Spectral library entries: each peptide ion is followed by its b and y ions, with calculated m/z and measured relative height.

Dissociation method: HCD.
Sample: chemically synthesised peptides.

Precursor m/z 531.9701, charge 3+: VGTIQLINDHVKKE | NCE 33
148.060 273 y1+
157.097 470 b2+
258.145 500 b3+
276.155 697 y2+
320.692 167 y5++
371.229 45 b4+
404.250 470 y3+
435.227 227 y7++
491.769 424 y8++
499.287 30 b5+
503.319 182 y4+
548.311 727 y9++
595.830 45 b11++
612.341 1000 y10++
640.378 333 y5+
659.878 61 b12++
668.883 515 y11++
719.407 227 y12++
725.456 258 b7+
747.917 985 y13++
869.448 424 y7+
982.532 409 y8+
1091.584 45 b10+
1095.616 303 y9+
1223.674 136 y10+

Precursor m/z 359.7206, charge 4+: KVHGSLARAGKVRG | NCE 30
183.118 50 b3++
228.171 10 b2+
232.140 20 y2+
309.866 40 y9+++
331.209 80 y3+
338.877 50 y10+++
347.206 10 b7++
357.884 20 y11+++
372.235 40 y7++
403.571 820 y12+++
407.754 640 y8++
425.256 40 b8++
436.593 130 y13+++
464.296 440 y9++
507.812 340 y10++
516.325 40 y5+
536.323 1000 y11++
587.362 90 y6+
604.852 60 y12++

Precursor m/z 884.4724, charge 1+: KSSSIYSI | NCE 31
216.134 140 b2+
219.134 90 y2+
303.166 170 b3+
382.197 170 y3+
390.198 200 b4+
503.282 1000 b5+
666.346 680 b6+
753.378 400 b7+
756.377 40 y7+

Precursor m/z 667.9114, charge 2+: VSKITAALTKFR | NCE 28
175.119 60 y1+
187.108 40 b2+
315.203 210 b3+
322.187 40 y2+
428.287 340 b4+
450.282 30 y3+
454.272 30 y8++
510.814 50 y9++
529.334 70 b5+
551.330 120 y4+
574.861 430 y10++
600.372 50 b6+
618.377 330 y11++
664.414 150 y5+
671.409 40 b7+
735.451 240 y6+
784.493 30 b8+
806.488 290 y7+
885.540 20 b9+
907.536 1000 y8+
1020.620 460 y9+
1148.715 40 y10+

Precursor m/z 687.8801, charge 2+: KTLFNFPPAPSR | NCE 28
175.119 59 y1+
343.234 59 b3+
359.204 177 y3+
490.302 59 b4+
527.294 118 y5+
624.346 1000 y6+
751.414 235 b6+
771.415 235 y7+
885.458 294 y8+
1016.556 118 b9+
1032.526 294 y9+
1145.610 177 y10+
1246.658 235 y11+

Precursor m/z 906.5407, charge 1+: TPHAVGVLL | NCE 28
336.167 180 b3+
407.204 340 b4+
506.272 320 b5+
563.294 200 b6+
571.381 60 y6+
662.362 550 b7+
708.440 1000 y7+
775.446 250 b8+

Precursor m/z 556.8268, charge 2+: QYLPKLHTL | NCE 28
132.102 40 y1+
233.150 200 y2+
242.150 60 y4++
292.129 380 b2+
354.724 280 y6++
370.208 140 y3+
405.213 170 b3+
411.266 50 y7++
491.279 120 b8++
611.388 70 y5+
708.440 1000 y6+
821.524 330 y7+
984.588 40 y8+

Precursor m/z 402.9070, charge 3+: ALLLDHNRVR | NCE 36
175.119 220 y1+
185.128 150 b2+
272.669 20 y4++
274.187 60 y2+
332.195 20 b6++
341.199 1000 y5++
398.712 130 y6++
430.288 20 y3+
455.254 280 y7++
511.796 390 y8++
544.331 50 y4+
568.338 30 y9++
681.390 30 y5+
796.417 30 y6+

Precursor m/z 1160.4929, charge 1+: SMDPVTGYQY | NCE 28
219.080 20 b2+
310.140 310 y2+
334.107 180 b3+
431.159 190 b4+
473.203 110 y3+
530.228 280 b5+
631.276 1000 b6+
688.297 470 b7+
730.341 30 y6+
827.393 690 y7+
851.360 920 b8+
942.420 100 y8+
979.419 350 b9+

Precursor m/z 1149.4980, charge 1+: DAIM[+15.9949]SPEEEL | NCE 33
132.102 100 y1+
187.071 60 b2+
300.155 420 b3+
390.187 70 y3+
447.191 310 b4+
519.230 30 y4+
534.223 130 b5+
616.282 1000 y5+
631.276 10 b6+
703.314 240 y6+
760.318 30 b7+
850.350 30 y7+
889.361 30 b8+

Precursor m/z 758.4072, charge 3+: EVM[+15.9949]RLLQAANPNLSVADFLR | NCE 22
443.744 95 b7++
479.263 286 b8++
514.781 286 b9++
550.298 48 y4+
566.311 1000 y10++
571.803 238 b10++
621.336 286 y5+
623.333 190 y11++
677.351 619 b12++
720.404 190 y6+
733.893 286 b13++
807.436 571 y7+
886.482 143 b7+
920.520 190 y8+
957.519 95 b8+
1028.556 238 b9+
1034.563 143 y9+
1131.616 571 y10+
1142.599 667 b10+
1245.659 143 y11+

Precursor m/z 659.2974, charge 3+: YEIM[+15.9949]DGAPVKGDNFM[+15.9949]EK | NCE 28
147.113 30 y1+
276.155 40 y2+
293.113 700 b2+
406.197 90 b3+
492.726 90 y8++
553.233 30 b4+
590.787 250 y10++
626.306 80 y11++
654.816 260 y12++
668.260 20 b5+
684.302 60 y5+
703.816 20 b13++
712.330 360 y13++
777.351 20 b14++
785.847 590 y14++
796.318 50 b7+
842.389 1000 y15++
856.351 170 y7+
906.911 230 y16++
984.445 80 y8+
1180.567 140 y10+

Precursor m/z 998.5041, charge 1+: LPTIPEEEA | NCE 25
211.144 20 b2+
312.192 160 b3+
348.140 30 y3+
425.276 160 b4+
522.329 20 b5+
574.235 1000 y5+
651.371 30 b6+
687.320 70 y6+
780.414 60 b7+
885.420 50 y8+
909.456 50 b8+